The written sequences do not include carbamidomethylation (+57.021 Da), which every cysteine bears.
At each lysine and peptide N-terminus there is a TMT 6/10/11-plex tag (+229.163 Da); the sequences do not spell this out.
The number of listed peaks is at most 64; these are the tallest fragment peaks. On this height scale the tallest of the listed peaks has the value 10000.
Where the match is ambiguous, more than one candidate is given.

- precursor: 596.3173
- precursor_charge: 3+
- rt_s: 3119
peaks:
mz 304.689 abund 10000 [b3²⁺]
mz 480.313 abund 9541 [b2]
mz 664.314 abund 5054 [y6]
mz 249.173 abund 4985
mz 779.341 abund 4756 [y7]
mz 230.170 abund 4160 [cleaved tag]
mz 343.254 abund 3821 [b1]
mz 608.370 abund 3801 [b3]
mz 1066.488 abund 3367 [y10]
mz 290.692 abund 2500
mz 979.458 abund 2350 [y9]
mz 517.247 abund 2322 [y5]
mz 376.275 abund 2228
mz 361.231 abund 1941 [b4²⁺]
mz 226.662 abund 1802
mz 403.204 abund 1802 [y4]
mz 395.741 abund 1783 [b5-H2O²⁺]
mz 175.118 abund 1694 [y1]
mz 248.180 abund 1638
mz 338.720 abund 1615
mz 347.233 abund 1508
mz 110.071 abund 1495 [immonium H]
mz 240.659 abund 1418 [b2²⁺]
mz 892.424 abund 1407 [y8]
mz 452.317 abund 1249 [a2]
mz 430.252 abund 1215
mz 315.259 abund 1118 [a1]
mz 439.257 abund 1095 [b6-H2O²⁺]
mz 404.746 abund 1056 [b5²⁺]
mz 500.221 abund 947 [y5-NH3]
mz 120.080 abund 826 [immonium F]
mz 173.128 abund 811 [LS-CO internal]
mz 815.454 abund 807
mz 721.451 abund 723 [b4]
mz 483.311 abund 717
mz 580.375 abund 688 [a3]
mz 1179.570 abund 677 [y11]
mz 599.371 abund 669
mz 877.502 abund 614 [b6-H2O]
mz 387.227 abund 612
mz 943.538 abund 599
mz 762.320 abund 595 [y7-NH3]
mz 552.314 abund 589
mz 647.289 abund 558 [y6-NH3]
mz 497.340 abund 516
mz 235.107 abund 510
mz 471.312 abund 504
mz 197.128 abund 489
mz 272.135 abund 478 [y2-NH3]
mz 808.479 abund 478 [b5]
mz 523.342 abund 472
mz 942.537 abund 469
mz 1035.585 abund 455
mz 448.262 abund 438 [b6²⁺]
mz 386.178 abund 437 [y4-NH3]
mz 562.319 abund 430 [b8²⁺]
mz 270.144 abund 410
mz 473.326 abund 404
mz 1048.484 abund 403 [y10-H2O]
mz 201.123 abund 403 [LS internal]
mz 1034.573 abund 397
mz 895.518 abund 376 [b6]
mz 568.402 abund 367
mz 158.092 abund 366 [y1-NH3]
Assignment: LHQLSSIDFNGGNR
Assignment confidence: very high
Modifications: only the fixed ones | Elemental formula: C74[13C]4H124N23[15N]O24 | Error: -1.3 ppm | Intensity explained: 74% | Cleavages seen: 11 of 13 | Source protein: Low-density lipoprotein receptor-related protein 8 (Lrp8, Q924X6) | Location: 638-651 | Precursor neutral mass: 1785.930 Da

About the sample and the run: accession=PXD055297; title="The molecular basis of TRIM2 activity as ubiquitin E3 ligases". Species listed for the study: Homo sapiens and Mus musculus. Sample details: method: TMT isobaric labelling, high pH reversed-phase fractionation, nanoLC-MS/MS DDA; fraction: fraction 3. Protease: trypsin. Frag. method: HCD.